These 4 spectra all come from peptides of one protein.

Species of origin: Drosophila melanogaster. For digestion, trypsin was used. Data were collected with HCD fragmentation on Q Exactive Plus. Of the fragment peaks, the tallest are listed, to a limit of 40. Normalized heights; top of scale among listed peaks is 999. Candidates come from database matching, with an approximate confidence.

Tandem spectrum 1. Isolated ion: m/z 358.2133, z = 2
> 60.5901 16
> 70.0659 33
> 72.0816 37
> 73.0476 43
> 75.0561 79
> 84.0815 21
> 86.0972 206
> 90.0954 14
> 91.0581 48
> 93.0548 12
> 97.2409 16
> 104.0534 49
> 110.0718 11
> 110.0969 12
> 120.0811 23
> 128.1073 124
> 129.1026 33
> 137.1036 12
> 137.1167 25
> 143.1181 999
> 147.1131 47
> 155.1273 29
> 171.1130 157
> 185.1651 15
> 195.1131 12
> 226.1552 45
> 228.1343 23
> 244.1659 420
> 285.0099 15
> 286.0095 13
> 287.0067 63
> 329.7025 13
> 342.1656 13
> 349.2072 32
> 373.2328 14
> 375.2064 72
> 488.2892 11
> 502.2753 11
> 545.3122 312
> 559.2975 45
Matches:
#1 GIGLMPK 0.99
Interpreted peaks: 147.1131 -> y1, 244.1659 -> y2, 375.2064 -> y3, 488.2892 -> y4, 545.3122 -> y5, 329.7025 -> y6++, 171.1130 -> b2, 228.1343 -> b3, 129.1026 -> y1-H2O, 226.1552 -> y2-H2O, 143.1181 -> a2, 349.2072 -> precursor-H2O++, 70.0659 -> imm. P, 84.0815 -> imm. K-NH3, 86.0972 -> imm. L/I, 104.0534 -> imm. M

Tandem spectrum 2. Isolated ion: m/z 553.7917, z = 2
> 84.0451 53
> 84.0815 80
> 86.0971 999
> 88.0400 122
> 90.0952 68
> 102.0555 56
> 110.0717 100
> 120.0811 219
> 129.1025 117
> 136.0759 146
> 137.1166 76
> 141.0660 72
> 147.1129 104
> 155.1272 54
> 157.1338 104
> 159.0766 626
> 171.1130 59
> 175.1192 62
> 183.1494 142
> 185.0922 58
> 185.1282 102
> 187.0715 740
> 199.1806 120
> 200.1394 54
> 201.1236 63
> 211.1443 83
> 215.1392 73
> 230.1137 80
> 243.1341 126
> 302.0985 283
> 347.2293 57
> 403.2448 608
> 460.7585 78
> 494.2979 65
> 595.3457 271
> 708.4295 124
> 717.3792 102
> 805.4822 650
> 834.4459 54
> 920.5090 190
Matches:
#1 DADPITFSLK 0.99
Interpreted peaks: 147.1129 -> y1, 347.2293 -> y3, 494.2979 -> y4, 595.3457 -> y5, 708.4295 -> y6, 805.4822 -> y7, 403.2448 -> y7++, 920.5090 -> y8, 460.7585 -> y8++, 187.0715 -> b2, 302.0985 -> b3, 129.1025 -> y1-H2O, 88.0400 -> a1, 159.0766 -> a2, 183.1494 -> internal PI-CO, 201.1236 -> internal SL, 211.1443 -> internal PI, 215.1392 -> internal IT, 84.0815 -> imm. K-NH3, 86.0971 -> imm. L/I, 120.0811 -> imm. F

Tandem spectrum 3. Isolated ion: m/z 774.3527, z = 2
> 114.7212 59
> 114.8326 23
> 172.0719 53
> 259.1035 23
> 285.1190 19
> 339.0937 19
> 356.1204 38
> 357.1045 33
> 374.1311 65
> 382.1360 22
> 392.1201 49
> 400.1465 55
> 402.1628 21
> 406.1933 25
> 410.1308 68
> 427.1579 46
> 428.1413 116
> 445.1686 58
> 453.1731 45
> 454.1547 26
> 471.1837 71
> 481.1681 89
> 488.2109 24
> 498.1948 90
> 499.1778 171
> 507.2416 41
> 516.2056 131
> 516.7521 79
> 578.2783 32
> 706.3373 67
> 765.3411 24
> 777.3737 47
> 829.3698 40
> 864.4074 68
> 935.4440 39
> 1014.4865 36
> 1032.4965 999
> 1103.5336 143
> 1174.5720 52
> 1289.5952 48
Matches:
#1 NGSDAAPASAGAATSDGK 0.99
Interpreted peaks: 406.1933 -> y4, 507.2416 -> y5, 578.2783 -> y6, 706.3373 -> y8, 777.3737 -> y9, 864.4074 -> y10, 935.4440 -> y11, 1032.4965 -> y12, 516.7521 -> y12++, 1103.5336 -> y13, 1174.5720 -> y14, 1289.5952 -> y15, 172.0719 -> b2, 259.1035 -> b3, 374.1311 -> b4, 445.1686 -> b5, 516.2056 -> b6, 1014.4865 -> y12-H2O, 356.1204 -> b4-H2O, 357.1045 -> b4-NH3, 427.1579 -> b5-H2O, 428.1413 -> b5-NH3, 498.1948 -> b6-H2O, 499.1778 -> b6-NH3, 488.2109 -> a6, 765.3411 -> precursor-H2O++

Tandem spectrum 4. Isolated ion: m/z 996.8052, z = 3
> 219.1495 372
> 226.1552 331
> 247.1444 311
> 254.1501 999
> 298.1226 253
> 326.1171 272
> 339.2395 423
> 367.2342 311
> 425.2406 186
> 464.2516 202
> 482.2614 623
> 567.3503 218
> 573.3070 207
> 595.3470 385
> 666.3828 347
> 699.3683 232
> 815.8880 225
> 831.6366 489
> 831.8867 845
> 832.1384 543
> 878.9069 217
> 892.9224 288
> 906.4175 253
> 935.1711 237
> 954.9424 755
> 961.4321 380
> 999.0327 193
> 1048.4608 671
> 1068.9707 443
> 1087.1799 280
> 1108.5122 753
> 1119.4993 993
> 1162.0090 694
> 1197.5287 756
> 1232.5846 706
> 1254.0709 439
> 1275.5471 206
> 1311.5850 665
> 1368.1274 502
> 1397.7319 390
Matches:
#1 GPVLDIAWC[+125.0477]PHNDNVIASGSEDC[+125.0477]VVK 0.99
Interpreted peaks: 573.3070 -> y4, 961.4321 -> y8, 1048.4608 -> y9, 1119.4993 -> y10, 1232.5846 -> y11, 906.4175 -> y16++, 954.9424 -> y17++, 1068.9707 -> y18++, 1162.0090 -> y19++, 1197.5287 -> y20++, 1254.0709 -> y21++, 1311.5850 -> y22++, 1368.1274 -> y23++, 254.1501 -> b3, 367.2342 -> b4, 482.2614 -> b5, 595.3470 -> b6, 666.3828 -> b7, 878.9069 -> b15++, 464.2516 -> b5-H2O, 226.1552 -> a3, 339.2395 -> a4, 567.3503 -> a6, 298.1226 -> internal C[+125.0477]P-CO, 326.1171 -> internal C[+125.0477]P, 425.2406 -> internal PVLD

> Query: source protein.
Coronin (coro, A0A0B4KEJ7).

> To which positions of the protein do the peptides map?
GPVLDIAWCPHNDNVIASGSEDCVVK (82-107), GIGLMPK (315-321), DADPITFSLK (382-391), NGSDAAPASAGAATSDGK (498-515).

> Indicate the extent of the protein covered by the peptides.
The covered part amounts to 61 of 535 residues (11%).